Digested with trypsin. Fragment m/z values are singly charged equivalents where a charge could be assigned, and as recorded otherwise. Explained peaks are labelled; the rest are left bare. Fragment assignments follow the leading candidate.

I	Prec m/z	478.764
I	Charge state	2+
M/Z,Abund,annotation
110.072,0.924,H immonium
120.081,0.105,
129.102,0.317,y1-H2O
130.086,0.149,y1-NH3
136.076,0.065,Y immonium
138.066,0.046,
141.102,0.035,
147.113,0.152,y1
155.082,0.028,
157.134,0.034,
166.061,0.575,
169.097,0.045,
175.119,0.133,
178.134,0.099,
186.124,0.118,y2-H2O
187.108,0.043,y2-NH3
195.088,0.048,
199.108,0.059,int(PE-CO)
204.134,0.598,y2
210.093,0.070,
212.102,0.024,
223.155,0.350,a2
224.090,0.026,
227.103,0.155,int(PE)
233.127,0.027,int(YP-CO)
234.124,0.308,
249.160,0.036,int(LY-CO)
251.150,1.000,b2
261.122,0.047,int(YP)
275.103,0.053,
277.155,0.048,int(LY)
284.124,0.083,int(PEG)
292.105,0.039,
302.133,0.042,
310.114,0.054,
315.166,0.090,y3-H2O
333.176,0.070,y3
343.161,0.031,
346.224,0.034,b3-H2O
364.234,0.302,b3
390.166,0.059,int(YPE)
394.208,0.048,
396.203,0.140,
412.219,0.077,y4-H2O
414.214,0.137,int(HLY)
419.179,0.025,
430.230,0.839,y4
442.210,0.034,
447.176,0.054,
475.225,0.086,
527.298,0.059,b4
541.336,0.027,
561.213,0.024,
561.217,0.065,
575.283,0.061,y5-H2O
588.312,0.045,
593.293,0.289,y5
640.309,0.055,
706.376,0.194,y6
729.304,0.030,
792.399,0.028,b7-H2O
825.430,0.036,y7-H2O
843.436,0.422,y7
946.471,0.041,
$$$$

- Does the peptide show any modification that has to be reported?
  No modifications to list.

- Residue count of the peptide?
  Peptide length = 8 residues.

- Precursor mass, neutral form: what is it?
  Result 955.513 Da; calc: (m/z − 1.00728) × 2.

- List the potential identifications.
  IHLYPEGK [99%]

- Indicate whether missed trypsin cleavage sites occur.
  Missed cleavages: none.

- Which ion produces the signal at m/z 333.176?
  The signal at m/z 333.176 is annotated y3: the last 3 residues (EGK), charge 1+.

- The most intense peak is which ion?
  m/z 251.150 is identified as b2, representing the first 2 residues (IH), charge 1+.

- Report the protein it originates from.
  Valacyclovir hydrolase (LOC118269528, A0A9R0D573, Spodoptera frugiperda), residues 254 to 261 (not unique: other genes encoding it, 2).